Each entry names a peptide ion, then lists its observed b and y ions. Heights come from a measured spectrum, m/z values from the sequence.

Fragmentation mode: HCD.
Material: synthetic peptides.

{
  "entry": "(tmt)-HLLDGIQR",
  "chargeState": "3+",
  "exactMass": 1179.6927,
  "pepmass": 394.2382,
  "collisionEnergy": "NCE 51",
  "msms": [[175.119,45,"y1+"],[184.118,11,"b1++"],[303.178,10,"y2+"],[367.229,100,"b1+"],[416.262,2,"y3+"],[473.283,16,"y4+"],[480.313,6,"b2+"],[588.310,3,"y5+"]]
}

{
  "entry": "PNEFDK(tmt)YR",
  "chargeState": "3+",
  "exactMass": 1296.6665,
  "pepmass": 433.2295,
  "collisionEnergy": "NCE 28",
  "msms": [[175.119,3,"y1+"],[212.103,8,"b2+"],[338.182,2,"y2+"],[341.146,3,"b3+"],[348.224,15,"y3++"],[405.737,12,"y4++"],[479.271,17,"y5++"],[543.793,38,"y6++"],[600.814,100,"y7++"]]
}